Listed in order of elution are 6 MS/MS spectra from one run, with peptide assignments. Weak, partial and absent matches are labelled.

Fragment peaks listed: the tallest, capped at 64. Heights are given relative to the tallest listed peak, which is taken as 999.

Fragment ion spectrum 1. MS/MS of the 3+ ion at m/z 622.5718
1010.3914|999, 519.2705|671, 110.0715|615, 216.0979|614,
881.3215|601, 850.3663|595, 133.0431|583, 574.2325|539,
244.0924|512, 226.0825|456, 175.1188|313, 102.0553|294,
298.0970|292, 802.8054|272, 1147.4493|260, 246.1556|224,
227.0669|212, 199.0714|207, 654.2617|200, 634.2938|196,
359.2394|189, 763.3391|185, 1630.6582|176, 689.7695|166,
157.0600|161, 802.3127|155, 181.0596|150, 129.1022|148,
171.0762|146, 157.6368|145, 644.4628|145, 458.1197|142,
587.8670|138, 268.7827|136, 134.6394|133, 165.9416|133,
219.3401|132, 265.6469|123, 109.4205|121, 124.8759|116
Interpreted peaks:
102.0553: imm. E
110.0715: imm. H
133.0431: imm. C(cam)
175.1188: y1
216.0979: a2
226.0825: b2-H2O
227.0669: b2-NH3
244.0924: b2
246.1556: y2
298.0970: C[Carbamidomethyl]H internal
359.2394: y3
519.2705: y4
574.2325: y9^2
634.2938: y5
689.7695: y11^2
763.3391: y6
802.3127: y13-H2O^2
802.8054: y13-NH3^2
850.3663: y7
1010.3914: y8
1147.4493: y9
Ranked matches:
#1 NEENAC[Carbamidomethyl]HC[Carbamidomethyl]SEDC[Carbamidomethyl]LAR isolated at M+1 90%

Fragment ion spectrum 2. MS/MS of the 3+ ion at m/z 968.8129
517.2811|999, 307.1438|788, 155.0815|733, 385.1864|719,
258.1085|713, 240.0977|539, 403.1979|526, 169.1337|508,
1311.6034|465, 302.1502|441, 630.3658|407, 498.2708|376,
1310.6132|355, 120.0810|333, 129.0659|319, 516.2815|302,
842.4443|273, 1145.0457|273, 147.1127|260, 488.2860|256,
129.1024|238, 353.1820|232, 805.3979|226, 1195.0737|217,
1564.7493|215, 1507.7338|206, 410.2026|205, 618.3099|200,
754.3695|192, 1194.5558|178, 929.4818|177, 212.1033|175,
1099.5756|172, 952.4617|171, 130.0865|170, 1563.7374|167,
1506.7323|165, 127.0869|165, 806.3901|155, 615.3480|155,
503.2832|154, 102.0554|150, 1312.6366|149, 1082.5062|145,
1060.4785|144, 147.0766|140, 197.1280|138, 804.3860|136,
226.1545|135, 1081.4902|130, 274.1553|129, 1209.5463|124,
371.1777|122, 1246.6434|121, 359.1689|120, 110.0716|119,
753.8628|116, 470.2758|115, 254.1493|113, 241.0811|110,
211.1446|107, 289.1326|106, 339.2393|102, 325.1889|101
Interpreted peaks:
110.0716: imm. H
120.0810: imm. F
127.0869: a2
129.1024: y1-H2O
130.0865: y1-NH3
147.1127: y1
155.0815: b2
211.1446: LP internal
212.1033: PN internal
254.1493: VGP internal
274.1553: a3
289.1326: y2-H2O
302.1502: b3
307.1438: y2
371.1777: PIC[Carbamidomethyl] internal
385.1864: b4-H2O
403.1979: b4
488.2860: a5
498.2708: b5-H2O
516.2815: b5
517.2811: y4
615.3480: b6
630.3658: y5
842.4443: y7
929.4818: y8
1099.5756: y10
1145.0457: y20^2
1246.6434: y11
Ranked matches:
#1 PGFTIVGPNSVQC[Carbamidomethyl]YHFGLSPDLPIC[Carbamidomethyl]K isolated at M+1 90%

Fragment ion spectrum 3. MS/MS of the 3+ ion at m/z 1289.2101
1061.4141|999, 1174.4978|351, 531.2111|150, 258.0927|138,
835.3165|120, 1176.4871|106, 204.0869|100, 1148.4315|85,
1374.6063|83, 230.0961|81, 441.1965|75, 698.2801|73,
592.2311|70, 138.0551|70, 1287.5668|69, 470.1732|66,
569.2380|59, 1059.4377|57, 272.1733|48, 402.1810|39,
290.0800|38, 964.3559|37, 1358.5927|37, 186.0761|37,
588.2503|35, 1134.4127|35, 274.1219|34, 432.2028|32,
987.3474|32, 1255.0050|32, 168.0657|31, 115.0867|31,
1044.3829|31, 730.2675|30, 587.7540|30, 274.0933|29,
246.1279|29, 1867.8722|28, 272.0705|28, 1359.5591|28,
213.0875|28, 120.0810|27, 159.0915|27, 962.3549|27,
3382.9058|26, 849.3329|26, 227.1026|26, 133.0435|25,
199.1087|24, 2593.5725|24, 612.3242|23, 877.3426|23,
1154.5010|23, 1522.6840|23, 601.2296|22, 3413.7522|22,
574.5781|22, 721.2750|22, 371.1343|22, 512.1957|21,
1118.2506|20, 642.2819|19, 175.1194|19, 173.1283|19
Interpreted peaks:
120.0810: imm. F
133.0435: a1
159.0915: imm. W
175.1194: y1
199.1087: PE-CO internal
213.0875: PD internal
227.1026: PE internal
230.0961: PC[Carbamidomethyl]-CO internal
246.1279: a2
258.0927: PC[Carbamidomethyl] internal
272.0705: EC[Carbamidomethyl]-H2O internal
272.1733: y2
274.1219: b2
290.0800: EC[Carbamidomethyl] internal
402.1810: b3
432.2028: y3
441.1965: b4-H2O
470.1732: PC[Carbamidomethyl]PD internal
531.2111: y8^2
569.2380: PC[Carbamidomethyl]PDV internal
587.7540: y9^2
588.2503: b5
592.2311: y4
601.2296: PDVEC[Carbamidomethyl] internal
698.2801: PC[Carbamidomethyl]PDVE internal
721.2750: y5
730.2675: PDVEC[Carbamidomethyl]E internal
835.3165: y6
962.3549: b8
964.3559: y7
1044.3829: y8-NH3
1061.4141: y8
1148.4315: b9
1174.4978: y9
1287.5668: y10
1358.5927: b11
1374.6063: y11
Ranked matches:
#1 C[Carbamidomethyl]LQGEVDC[Carbamidomethyl]WPLPC[Carbamidomethyl]PDVEC[Carbamidomethyl]EFSILPENEC[Carbamidomethyl]C[Carbamidomethyl]PR 99%

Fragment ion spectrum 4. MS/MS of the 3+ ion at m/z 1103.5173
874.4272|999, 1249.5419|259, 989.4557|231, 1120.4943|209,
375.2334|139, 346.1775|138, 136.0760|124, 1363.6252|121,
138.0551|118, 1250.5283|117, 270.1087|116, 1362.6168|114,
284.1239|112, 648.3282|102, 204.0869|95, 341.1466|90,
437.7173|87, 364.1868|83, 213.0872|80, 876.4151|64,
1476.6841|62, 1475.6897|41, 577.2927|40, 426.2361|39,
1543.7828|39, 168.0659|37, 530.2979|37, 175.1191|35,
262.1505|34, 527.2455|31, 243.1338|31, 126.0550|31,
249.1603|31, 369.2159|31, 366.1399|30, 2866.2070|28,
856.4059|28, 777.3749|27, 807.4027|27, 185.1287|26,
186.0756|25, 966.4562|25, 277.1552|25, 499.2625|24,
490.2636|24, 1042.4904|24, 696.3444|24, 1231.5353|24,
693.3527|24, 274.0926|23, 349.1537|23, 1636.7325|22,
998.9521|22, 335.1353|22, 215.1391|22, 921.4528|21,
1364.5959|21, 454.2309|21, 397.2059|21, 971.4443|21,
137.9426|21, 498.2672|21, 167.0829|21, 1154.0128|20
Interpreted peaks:
136.0760: imm. Y
175.1191: y1
185.1287: IA internal
213.0872: PD internal
215.1391: IE-CO internal
243.1338: IE internal
249.1603: IY-CO internal
262.1505: y2
270.1087: GPD internal
277.1552: IY internal
284.1239: PDA internal
341.1466: GPDA internal
346.1775: b3-H2O
349.1537: ANY internal
364.1868: b3
375.2334: y3
397.2059: PDAL internal
437.7173: y8^2
490.2636: y4
527.2455: b4
577.2927: y5
648.3282: y6
693.3527: b6-H2O
777.3749: y7
807.4027: b7-H2O
856.4059: y8-H2O
874.4272: y8
971.4443: b8-NH3
989.4557: y9
1042.4904: b9-NH3
1120.4943: y10
1231.5353: y11-H2O
1249.5419: y11
1362.6168: y12
1363.6252: y12 M+1
1475.6897: y13
1476.6841: b13-NH3
Ranked matches:
#1 YSIYIANYAYGN[Deamidated]VGPDALIEMDPEASDLSR 70%
#2 YSIYIAN[Deamidated]YAYGNVGPDALIEMDPEASDLSR 15%
#3 YSIYIANYAYGNVGPDALIEMDPEASDLSR isolated at M+1 10%

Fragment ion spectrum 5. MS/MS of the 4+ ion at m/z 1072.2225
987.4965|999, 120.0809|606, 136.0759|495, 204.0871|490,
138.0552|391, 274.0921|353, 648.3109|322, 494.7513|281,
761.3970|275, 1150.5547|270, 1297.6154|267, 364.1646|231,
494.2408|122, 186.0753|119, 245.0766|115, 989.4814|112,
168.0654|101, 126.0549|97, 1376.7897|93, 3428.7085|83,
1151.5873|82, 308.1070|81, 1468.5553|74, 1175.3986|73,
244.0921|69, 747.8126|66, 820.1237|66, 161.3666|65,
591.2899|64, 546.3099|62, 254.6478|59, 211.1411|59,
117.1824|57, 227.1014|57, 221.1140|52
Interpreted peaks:
120.0809: imm. F
136.0759: imm. Y
227.1014: PE internal
244.0921: EN internal
245.0766: b2
308.1070: FC[Carbamidomethyl] internal
364.1646: y3
591.2899: y5
648.3109: y6
761.3970: y7
987.4965: y9
1150.5547: y10
1297.6154: y11
1468.5553: b13
Ranked matches:
#1 DEDENSPC[Carbamidomethyl]AHEALLDEDTLFC[Carbamidomethyl]QGLEVFYPELGNIGC[Carbamidomethyl]K isolated at M+1 90%

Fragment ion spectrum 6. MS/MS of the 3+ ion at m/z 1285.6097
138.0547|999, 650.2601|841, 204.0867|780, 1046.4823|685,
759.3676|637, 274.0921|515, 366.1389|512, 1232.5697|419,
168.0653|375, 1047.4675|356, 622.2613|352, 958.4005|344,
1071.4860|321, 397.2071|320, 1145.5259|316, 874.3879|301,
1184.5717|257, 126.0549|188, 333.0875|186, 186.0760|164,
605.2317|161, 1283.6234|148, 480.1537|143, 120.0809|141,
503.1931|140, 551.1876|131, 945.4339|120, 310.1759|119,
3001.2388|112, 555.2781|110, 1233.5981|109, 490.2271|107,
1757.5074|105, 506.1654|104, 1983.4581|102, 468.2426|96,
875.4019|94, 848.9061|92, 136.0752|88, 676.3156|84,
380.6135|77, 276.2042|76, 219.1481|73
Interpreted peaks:
120.0809: imm. F
136.0752: imm. Y
310.1759: y2
333.0875: C[Carbamidomethyl]GD internal
397.2071: y3
468.2426: y4
480.1537: b4
551.1876: b5
555.2781: y5
622.2613: a6
650.2601: b6
759.3676: y7
874.3879: y8
945.4339: y9
1046.4823: y10
1145.5259: y11
1232.5697: y12
Ranked matches:
#1 FC[Carbamidomethyl]GDAVPGSISSEGNELLVQFVSDLSVTADGFSASYK isolated at M+1 90%

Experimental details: Material from Homo sapiens was analysed. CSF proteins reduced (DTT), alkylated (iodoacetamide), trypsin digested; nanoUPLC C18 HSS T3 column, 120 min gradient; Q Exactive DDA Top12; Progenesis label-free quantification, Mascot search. The sample: material: cerebrospinal fluid; method: label-free nanoLC-MS/MS, Q Exactive DDA Top12. For these spectra the fragmentation method was HCD.